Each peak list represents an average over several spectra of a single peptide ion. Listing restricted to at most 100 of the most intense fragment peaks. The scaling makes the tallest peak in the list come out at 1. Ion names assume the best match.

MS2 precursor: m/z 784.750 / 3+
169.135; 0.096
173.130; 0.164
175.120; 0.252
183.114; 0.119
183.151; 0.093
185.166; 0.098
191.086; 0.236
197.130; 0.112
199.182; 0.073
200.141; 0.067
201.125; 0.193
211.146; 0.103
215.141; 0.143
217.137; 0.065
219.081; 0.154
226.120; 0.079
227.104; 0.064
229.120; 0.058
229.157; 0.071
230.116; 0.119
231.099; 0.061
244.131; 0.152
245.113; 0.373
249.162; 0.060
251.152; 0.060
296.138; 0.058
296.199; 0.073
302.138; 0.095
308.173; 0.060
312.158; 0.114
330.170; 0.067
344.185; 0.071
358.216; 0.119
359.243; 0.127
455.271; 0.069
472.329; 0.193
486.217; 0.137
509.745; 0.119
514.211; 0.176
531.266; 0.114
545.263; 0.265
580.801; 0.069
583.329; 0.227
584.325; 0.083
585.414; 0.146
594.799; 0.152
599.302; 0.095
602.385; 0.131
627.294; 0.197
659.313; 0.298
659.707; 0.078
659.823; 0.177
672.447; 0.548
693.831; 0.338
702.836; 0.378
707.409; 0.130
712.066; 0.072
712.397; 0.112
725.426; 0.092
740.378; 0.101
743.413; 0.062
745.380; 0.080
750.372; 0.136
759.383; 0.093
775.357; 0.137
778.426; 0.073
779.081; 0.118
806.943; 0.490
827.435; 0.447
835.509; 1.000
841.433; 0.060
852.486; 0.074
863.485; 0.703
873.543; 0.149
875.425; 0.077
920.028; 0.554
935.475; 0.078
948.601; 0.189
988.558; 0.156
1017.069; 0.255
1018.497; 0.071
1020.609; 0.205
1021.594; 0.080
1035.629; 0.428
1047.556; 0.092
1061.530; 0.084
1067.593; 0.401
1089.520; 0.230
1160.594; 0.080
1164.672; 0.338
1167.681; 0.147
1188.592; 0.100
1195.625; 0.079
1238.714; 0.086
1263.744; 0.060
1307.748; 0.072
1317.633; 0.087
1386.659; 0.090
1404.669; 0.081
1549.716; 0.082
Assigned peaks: 175.12 (y1 +R); 359.24 (y3 +AL); 472.33 (y4 +L); 585.41 (y5 +I); 672.45 (y6 +S); 835.51 (y7 +Y); 948.60 (y8 +I); 1035.63 (y9 +S); 778.43 (y15 2+); 806.94 (y16 2+ +G); 863.49 (y17 2+ +L); 920.03 (y18 2+ +L); 988.56 (y19 2+ +H); 1017.07 (y20 2+ +G); 1067.59 (y21 2+ +T); 712.07 (y21 3+); 219.08 (b2 +SM); 514.21 (b5 +TGH); 627.29 (b6 +L); 740.38 (b7 +L); 1317.63 (b14); 1404.67 (b15 +S); 702.84 (b15 2+); 759.38 (b16 2+ +I); 1386.66 (b15-H2O); 693.83 (b15-H2O 2+); 750.37 (b16-H2O 2+); 875.43 (b18-H2O 2+); 191.09 (a2); 486.22 (a5); 599.30 (a6); 779.08 (p-NH3 3+); 173.13 (internal SI-CO); 183.11 (internal SI-H2O); 201.13 (internal SI); 251.15 (internal HL); 296.14 (internal TGH); 308.17 (internal GHL); 712.40 (y21 3+ 13C)
Peptide: SMTGHLLGAAGAVESIYSILALR with a sodium ion in place of a proton (+21.982 Da); the site is not settled
P(correct): 0.99
Not ruled out: n/a
From protein: 3-oxoacyl-[acyl-carrier-protein] synthase 2 (fabF, P0AAI5); Location: 337-359

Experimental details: In terms of species, the sample is from Escherichia coli. Fragmentation method: HCD.